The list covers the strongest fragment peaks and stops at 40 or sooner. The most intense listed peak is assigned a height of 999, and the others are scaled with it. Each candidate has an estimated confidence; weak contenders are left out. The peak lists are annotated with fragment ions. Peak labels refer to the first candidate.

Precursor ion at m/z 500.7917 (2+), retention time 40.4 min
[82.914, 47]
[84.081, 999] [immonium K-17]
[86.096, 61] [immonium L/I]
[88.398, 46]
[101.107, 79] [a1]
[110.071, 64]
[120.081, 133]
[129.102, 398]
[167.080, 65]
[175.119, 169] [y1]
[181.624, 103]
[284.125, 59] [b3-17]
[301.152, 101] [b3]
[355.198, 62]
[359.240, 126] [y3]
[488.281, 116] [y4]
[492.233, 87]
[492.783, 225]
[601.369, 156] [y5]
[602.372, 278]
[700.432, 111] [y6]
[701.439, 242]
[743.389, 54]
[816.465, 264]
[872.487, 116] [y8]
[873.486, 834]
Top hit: KGDVLEALR
Confidence: 0.99
Formula: C43H77N13O14
Monoisotopic mass: 999.5713 Da
Cleavages seen: 6 of 8
Source protein: Proteinaceous RNase P 1, chloroplastic/mitochondrial (PRORP1, Q66GI4)
Protein positions: 110-118
Protein's organism: Arabidopsis thaliana
Precursor neutral mass: 999.569 Da
Stretches of unproven order: G2-D3, A7-L8

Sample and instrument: Species sampled: Arabidopsis thaliana. Experimental condition: genotype: DCS3 overexpression (HA tag); treatment: immunoprecipitation bait DCS3 (HA tag). The digesting enzyme was trypsin. Acquisition: HCD on Orbitrap Fusion.